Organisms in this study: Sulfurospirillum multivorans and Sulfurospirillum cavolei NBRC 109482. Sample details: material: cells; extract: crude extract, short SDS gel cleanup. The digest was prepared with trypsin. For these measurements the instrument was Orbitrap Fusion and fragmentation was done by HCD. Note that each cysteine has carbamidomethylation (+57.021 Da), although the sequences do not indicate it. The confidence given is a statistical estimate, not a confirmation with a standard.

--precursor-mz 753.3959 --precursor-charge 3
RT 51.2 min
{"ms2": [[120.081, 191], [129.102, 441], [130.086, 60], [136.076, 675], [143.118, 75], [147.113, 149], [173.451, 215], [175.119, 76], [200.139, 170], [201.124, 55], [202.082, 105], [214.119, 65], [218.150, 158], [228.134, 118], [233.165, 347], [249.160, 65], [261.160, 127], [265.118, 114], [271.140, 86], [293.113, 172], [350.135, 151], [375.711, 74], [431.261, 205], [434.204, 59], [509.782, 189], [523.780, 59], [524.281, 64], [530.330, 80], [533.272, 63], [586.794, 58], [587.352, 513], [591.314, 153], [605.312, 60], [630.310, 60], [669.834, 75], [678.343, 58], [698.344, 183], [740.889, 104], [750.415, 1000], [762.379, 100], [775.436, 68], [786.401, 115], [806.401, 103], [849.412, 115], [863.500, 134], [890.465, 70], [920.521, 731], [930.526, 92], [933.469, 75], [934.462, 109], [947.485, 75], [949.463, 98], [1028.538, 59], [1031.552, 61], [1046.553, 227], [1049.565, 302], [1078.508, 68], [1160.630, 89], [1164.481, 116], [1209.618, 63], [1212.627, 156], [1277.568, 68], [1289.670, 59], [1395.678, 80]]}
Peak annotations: 120.08: Imm-F, 129.10: y1-H2O, 130.09: y1-NH3, 136.08: Imm-Y, 147.11: y1, 200.14: y2-H2O, 201.12: y2-NH3, 214.12: internal VN, 218.15: y2, 233.17: a2, 261.16: b2, 265.12: internal YE-CO, 271.14: internal GVN, 293.11: internal YE, 350.14: internal YEG, 375.71: y7 2+, 431.26: y4, 434.20: internal YGVN, 523.78: b9 2+, 524.28: b9 2+ iso1, 530.33: y5, 587.35: y6, 605.31: b10 2+, 669.83: b11 2+, 698.34: b12 2+, 750.42: y7, 775.44: b6, 863.50: y8, 890.47: b7, 920.52: y9, 947.49: b8, 1028.54: b9-H2O, 1031.55: y10-H2O, 1046.55: b9, 1049.57: y10, 1209.62: b10, 1212.63: y11, 1395.68: b12
Matches: {"IFKKEEN[+0.9840]GVYEGIYGVNVAK": "firm"}
Mods: deamidation on N7
Error: +1.2 ppm
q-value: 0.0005
From protein: Chemotaxis protein CheV (cheV, A0AA86E1B3)
Species: Sulfurospirillum multivorans
Observed mass: 2257.166 Da
Order not fixed by the main ion series: I1-F2, K3-E6, N17-V18